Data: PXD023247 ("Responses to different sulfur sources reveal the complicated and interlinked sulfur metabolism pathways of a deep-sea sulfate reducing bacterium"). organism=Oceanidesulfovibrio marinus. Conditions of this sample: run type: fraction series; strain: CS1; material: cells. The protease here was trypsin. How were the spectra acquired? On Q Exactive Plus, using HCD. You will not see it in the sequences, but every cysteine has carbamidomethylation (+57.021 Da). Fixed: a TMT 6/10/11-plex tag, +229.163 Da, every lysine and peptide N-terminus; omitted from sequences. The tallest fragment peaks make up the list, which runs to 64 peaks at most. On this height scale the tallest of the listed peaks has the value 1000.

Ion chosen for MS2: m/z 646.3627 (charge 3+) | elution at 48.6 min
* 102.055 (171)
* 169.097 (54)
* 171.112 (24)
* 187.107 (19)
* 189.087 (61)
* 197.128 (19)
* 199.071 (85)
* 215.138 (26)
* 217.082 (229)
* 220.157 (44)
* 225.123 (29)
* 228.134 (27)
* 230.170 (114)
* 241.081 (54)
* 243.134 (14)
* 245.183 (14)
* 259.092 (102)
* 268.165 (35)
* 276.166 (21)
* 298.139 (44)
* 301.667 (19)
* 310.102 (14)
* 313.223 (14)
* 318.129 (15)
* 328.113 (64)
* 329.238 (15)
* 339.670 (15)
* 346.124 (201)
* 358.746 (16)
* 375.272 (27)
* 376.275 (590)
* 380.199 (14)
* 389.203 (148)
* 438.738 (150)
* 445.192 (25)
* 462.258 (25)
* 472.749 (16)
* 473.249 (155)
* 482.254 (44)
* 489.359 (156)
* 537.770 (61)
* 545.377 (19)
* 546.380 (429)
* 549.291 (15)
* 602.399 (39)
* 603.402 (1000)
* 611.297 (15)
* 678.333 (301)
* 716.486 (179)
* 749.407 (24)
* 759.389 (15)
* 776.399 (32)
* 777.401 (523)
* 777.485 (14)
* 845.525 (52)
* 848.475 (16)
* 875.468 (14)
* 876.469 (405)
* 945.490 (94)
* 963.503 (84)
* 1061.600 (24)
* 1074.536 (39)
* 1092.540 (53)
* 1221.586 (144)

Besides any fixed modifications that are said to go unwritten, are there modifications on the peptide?
None to report.

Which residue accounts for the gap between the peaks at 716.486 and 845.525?
A difference of 129.039 is observed; it matches glutamate (E), residue mass 129.043.

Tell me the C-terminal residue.
That is lysine (K).

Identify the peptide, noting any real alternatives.
TMSEVVSEELGGLK
Estimated probability: 0.99

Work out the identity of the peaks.
y1 (376.275); y2 (489.359); y2^2 (245.183); y3 (546.380); y4 (603.402); y5 (716.486); y5^2 (358.746); y6 (845.525); y8 (1061.600); b2 (462.258); b3 (549.291); b4 (678.333); b5 (777.401); b6 (876.469); b7 (963.503); b8 (1092.540); b9 (1221.586); b5-H2O (759.389); b7-H2O (945.490); b8-H2O (1074.536); a5 (749.407); a6 (848.475); internal VS-H2O (169.097); internal LG (171.112); internal VS (187.107); internal SE-CO (189.087); internal SE-H2O (199.071); internal EL-CO (215.138); internal SE (217.082); internal EL-H2O (225.123); internal LGG (228.134); internal EE-H2O (241.081); internal EL (243.134); internal EE (259.092); internal SEE-H2O (328.113); internal SEE (346.124); internal VSEE (445.192); immonium E (102.055); intact tag (230.170)

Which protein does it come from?
Glycerol-3-phosphate dehydrogenase [NAD(P)+] (gpsA, A0ABX6NHU0), residues 114 to 127.

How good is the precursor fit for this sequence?
Expected m/z 646.3604; deviation +3.6 ppm.